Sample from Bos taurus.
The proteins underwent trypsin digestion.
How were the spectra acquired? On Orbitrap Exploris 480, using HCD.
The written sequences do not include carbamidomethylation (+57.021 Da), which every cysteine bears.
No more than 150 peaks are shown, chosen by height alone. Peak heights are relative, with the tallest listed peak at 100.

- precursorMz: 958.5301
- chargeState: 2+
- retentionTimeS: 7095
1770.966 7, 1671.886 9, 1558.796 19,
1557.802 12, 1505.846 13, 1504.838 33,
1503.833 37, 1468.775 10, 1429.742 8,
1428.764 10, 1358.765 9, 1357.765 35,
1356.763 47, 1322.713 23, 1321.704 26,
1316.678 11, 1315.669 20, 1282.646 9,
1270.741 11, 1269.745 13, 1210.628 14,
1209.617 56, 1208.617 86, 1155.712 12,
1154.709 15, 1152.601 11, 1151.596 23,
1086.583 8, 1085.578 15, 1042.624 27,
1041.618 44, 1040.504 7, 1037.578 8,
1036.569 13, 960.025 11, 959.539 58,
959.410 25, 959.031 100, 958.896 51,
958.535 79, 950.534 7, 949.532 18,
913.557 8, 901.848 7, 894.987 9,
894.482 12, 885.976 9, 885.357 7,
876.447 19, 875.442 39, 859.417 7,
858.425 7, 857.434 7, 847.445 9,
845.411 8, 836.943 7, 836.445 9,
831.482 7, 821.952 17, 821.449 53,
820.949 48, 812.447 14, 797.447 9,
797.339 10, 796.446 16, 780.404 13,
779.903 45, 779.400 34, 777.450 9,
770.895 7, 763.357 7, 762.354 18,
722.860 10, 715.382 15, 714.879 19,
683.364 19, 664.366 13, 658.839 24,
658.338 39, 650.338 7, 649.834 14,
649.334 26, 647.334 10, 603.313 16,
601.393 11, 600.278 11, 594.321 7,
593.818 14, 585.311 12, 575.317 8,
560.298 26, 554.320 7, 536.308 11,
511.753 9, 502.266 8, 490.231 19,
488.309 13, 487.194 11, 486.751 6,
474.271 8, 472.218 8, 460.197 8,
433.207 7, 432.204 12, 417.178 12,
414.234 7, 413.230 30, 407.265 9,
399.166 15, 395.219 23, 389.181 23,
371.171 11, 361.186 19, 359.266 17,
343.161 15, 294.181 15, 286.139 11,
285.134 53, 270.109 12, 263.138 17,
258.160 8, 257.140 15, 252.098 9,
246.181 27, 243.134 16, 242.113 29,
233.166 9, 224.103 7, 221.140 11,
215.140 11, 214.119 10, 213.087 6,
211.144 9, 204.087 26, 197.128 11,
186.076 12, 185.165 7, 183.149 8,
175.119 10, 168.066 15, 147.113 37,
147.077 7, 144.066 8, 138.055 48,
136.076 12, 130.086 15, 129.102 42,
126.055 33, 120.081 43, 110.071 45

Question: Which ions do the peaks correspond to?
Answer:
- 110.071: Imm-H
- 120.081: Imm-F
- 129.102: y(1)-H2O
- 130.086: y(1)-NH3
- 147.113: y(1)
- 183.149: LP-CO internal
- 197.128: LT-H2O internal
- 211.144: LP internal
- 215.140: LT internal
- 243.134: EL internal
- 246.181: y(2)
- 257.140: FH-CO internal
- 258.160: b(2)-H2O
- 285.134: FH internal
- 286.139: FH internal iso1
- 359.266: y(3)
- 395.219: b(3)-H2O
- 413.230: b(3)
- 414.234: b(3) iso1
- 432.204: FHF internal
- 433.207: FHF internal iso1
- 486.751: b(8)^2+
- 487.194: HFSD internal
- 488.309: y(4)
- 554.320: PLTEL internal
- 560.298: b(4)
- 593.818: b(10)^2+
- 594.321: b(10)^2+ iso1
- 601.393: y(5)
- 647.334: b(5)
- 649.334: b(11)-H2O^2+
- 649.834: b(11)-H2O^2+ iso1
- 650.338: b(11)-H2O^2+ iso2
- 658.338: b(11)^2+
- 658.839: b(11)^2+ iso1
- 683.364: PLTELE internal
- 714.879: b(12)^2+
- 715.382: b(12)^2+ iso1
- 762.354: b(6)
- 763.357: b(6) iso1
- 770.895: b(13)-NH3^2+
- 779.400: b(13)^2+
- 779.903: b(13)^2+ iso1
- 780.404: b(13)^2+ iso2
- 820.949: y(14)^2+
- 821.449: y(14)^2+ iso1
- 821.952: y(14)^2+ iso2
- 831.482: y(7)
- 847.445: a(7)
- 857.434: b(7)-H2O
- 875.442: b(7)
- 876.447: b(7) iso1
- 885.976: y(15)-NH3^2+
- 894.482: y(15)^2+
- 894.987: y(15)^2+ iso1
- 949.532: precursor-H2O^2+
- 958.535: precursor^2+
- 959.031: precursor^2+ iso1
- 959.539: precursor^2+ iso2
- 1041.618: y(9)
- 1042.624: y(9) iso1
- 1085.578: b(9)
- 1086.583: b(9) iso1
- 1154.709: y(10)
- 1155.712: y(10) iso1
- 1315.669: b(11)
- 1316.678: b(11) iso1
- 1356.763: y(12)
- 1357.765: y(12) iso1
- 1358.765: y(12) iso2
- 1428.764: b(12)
- 1503.833: y(13)
- 1504.838: y(13) iso1
- 1505.846: y(13) iso2
- 1557.802: b(13)
- 1558.796: b(13) iso1

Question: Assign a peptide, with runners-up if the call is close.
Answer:
* KFHFSDLPLTELELVK (prob. 99%)